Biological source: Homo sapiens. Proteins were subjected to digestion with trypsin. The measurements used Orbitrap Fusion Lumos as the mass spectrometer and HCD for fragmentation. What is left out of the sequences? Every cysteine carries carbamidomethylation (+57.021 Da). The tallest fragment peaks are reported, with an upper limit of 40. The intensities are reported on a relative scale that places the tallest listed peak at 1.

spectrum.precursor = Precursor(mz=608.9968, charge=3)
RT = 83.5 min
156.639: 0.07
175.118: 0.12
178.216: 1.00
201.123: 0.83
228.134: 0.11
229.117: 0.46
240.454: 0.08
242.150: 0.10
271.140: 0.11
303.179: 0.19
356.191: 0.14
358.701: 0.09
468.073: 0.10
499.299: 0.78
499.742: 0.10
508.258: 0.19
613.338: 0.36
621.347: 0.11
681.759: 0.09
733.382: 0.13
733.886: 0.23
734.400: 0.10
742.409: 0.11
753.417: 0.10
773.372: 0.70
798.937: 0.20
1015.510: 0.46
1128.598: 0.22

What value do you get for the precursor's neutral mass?
Taking the proton mass 1.00728 off the m/z and then multiplying by 3 gives 1823.969 Da.

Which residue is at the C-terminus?
It is arginine (R).

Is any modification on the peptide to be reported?
Yes, it has a diglycine remnant of ubiquitin on K8.

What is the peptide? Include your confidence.
DLLQNLLK[GG]CNPVQR [confident, 99%]

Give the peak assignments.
{"175.118": "y1", "201.123": "a2", "228.134": "NL internal", "229.117": "b2", "242.150": "LQ internal", "303.179": "y2", "356.191": "LQN internal", "499.299": "y4", "499.742": "y7-NH3++", "508.258": "y7++", "613.338": "y5", "621.347": "y9++", "733.886": "y11-NH3++", "773.372": "y6", "798.937": "y12++", "1015.510": "y7", "1128.598": "y8"}

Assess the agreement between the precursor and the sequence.
Using the theoretical m/z of 608.9965, one obtains an error of +0.5 ppm.

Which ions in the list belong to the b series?
b2.

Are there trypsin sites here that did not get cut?
Count: 0.

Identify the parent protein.
Cyclin-dependent kinase 5 (CDK5, Q00535), residues 261 to 274.